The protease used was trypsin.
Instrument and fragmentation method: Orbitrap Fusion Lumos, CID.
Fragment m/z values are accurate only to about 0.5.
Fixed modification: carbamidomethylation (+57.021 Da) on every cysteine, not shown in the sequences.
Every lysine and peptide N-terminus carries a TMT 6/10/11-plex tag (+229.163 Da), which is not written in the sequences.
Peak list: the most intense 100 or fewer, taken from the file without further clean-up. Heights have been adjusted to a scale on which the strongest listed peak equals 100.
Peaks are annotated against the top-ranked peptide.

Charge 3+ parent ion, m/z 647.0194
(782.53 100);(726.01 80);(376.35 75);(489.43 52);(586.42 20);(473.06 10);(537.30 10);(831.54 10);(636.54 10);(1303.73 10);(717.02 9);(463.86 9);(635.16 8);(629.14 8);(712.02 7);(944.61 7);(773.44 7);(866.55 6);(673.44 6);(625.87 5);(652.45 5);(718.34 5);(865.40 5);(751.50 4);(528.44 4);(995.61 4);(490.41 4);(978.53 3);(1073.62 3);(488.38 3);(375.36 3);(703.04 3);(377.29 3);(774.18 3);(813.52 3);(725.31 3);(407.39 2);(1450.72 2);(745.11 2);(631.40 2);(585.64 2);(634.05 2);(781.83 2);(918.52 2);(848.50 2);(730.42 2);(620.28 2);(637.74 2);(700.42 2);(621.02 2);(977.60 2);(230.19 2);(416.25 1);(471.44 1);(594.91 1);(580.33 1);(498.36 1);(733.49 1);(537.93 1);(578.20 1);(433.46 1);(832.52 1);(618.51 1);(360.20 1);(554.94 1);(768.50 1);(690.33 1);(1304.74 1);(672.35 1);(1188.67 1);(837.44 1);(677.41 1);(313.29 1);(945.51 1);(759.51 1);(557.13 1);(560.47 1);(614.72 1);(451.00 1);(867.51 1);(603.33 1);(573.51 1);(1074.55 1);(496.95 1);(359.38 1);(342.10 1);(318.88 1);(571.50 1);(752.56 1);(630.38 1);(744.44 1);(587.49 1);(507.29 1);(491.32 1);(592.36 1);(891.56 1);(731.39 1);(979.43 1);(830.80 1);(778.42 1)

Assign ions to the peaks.
376.35 [y1], 489.43 [y2], 636.54 [y3], 751.50 [y4], 866.55 [y5], 995.61 [y6], 586.42 [b3], 673.44 [b4], 831.54 [b6], 944.61 [b7], 473.06 [b7²⁺], 1073.62 [b8], 537.30 [b8²⁺], 1303.73 [b10], 652.45 [b10²⁺], 1450.72 [b11], 726.01 [b11²⁺], 782.53 [b12²⁺], 978.53 [y6-NH3], 813.52 [b6-H2O], 407.39 [b6-H2O²⁺], 463.86 [b7-H2O²⁺], 528.44 [b8-H2O²⁺], 717.02 [b11-H2O²⁺], 773.44 [b12-H2O²⁺], 377.29 [y1 isotope], 490.41 [y2 isotope], 587.49 [b3 isotope], 752.56 [y4 isotope], 832.52 [b6 isotope], 867.51 [y5 isotope], 945.51 [b7 isotope], 979.43 [y6-NH3 isotope], 1074.55 [b8 isotope], 1304.74 [b10 isotope]

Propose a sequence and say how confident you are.
NEISGTLEDDFLK
How sure: 99%

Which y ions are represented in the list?
y1, y2, y3, y4, y5 and y6.